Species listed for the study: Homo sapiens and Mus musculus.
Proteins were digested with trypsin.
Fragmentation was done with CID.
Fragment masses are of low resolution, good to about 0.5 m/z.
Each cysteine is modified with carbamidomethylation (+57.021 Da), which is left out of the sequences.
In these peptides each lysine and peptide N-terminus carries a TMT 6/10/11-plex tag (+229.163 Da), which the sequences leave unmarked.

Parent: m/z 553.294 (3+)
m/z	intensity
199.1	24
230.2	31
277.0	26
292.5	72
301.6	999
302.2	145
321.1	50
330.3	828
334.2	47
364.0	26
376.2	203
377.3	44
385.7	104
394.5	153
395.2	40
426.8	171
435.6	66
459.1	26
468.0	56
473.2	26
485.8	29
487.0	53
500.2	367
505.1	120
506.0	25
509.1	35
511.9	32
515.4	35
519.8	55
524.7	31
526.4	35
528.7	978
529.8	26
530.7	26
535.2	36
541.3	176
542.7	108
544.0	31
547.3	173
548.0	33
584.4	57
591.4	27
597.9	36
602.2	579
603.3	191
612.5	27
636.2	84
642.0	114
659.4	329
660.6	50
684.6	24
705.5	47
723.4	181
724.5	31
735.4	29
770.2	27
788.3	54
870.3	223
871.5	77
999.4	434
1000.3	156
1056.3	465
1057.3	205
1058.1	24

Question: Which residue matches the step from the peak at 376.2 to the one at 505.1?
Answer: The two peaks differ by 128.9; this matches glutamate (E), residue mass 129.0.

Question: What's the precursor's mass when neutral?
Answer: Evaluating 3 × (m/z − 1.00728) gives 1656.860 Da.

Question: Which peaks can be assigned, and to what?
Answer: {"376.2": "y1+", "505.1": "y2+", "602.2": "y3+", "301.6": "y3++", "659.4": "y4+", "330.3": "y4++", "788.3": "y5+", "394.5": "y5++", "468.0": "y6++", "511.9": "y7++", "636.2": "b3+", "723.4": "b4+", "870.3": "b5+", "435.6": "b5++", "999.4": "b6+", "500.2": "b6++", "1056.3": "b7+", "528.7": "b7++", "642.0": "b9++", "385.7": "y5-H2O++", "426.8": "b5-H2O++", "547.3": "precursor-H2O+++", "377.3": "y1+ isotope", "506.0": "y2+ isotope", "603.3": "y3+ isotope", "724.5": "b4+ isotope", "1000.3": "b6+ isotope", "1057.3": "b7+ isotope"}

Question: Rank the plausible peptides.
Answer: MQFSFEGPEK
Probability correct: 0.99

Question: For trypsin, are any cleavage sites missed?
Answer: No missed cleavages.

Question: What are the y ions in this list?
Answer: y1, y2, y3, y4, y5, y6 and y7.

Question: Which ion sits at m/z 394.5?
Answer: The m/z 394.5 peak is y5++, meaning the last 5 residues (EGPEK), charge 2+.

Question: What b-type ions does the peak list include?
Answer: b3, b4, b5, b6, b7 and b9.